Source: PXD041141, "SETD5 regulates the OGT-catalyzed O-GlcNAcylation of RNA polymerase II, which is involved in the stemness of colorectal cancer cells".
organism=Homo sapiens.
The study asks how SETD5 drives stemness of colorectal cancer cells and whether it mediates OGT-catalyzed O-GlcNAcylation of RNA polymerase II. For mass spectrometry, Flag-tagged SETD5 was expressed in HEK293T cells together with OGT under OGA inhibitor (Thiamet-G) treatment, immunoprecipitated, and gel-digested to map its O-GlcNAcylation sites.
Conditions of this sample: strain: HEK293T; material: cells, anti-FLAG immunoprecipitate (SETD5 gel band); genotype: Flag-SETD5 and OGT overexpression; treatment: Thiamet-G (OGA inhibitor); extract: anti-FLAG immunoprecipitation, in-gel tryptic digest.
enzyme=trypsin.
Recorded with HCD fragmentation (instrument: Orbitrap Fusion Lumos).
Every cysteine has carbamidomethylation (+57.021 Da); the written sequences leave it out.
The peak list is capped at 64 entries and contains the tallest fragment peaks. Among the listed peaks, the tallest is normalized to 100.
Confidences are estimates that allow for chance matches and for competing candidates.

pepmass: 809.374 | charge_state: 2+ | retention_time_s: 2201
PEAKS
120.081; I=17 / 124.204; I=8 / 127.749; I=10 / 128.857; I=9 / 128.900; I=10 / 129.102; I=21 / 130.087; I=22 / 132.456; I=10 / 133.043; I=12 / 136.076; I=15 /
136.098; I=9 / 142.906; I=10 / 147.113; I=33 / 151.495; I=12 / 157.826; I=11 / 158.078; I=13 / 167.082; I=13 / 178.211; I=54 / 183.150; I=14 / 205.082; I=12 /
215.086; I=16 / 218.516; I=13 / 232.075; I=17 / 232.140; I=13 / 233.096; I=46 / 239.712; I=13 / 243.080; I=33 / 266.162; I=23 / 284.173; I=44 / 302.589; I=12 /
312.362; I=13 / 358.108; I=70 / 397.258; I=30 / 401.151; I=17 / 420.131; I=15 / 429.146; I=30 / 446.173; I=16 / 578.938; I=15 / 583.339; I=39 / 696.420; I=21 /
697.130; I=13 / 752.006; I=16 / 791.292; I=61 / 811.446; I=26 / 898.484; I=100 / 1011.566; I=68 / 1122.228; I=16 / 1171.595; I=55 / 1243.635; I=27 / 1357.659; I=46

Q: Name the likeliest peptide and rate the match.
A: EMDACLSDIWLHK
Confidence: 99%

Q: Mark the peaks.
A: 898.48 [y7], 358.11 [b3-H2O], 1011.57 [y8], 1171.60 [y9], 1357.66 [y11], 233.10 [a2], 284.17 [y2], 583.34 [y4], 243.08 [b2-H2O], 147.11 [y1], 429.15 [b4-H2O], 397.26 [y3], 811.45 [y6], 266.16 [y2-H2O], 130.09 [y1-NH3], 129.10 [y1-H2O], 696.42 [y5], 232.08 [internal AC], 133.04 [imm C(cam)]

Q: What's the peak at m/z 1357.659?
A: The identity of the m/z 1357.659 peak is y11: the last 11 residues (DACLSDIWLHK), charge 1+.

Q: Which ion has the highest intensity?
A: For m/z 898.484, the assignment is y7: the last 7 residues (SDIWLHK), charge 1+.

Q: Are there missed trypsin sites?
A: There are none.

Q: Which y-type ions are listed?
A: y1, y2, y3, y4, y5, y6, y7, y8, y9 and y11.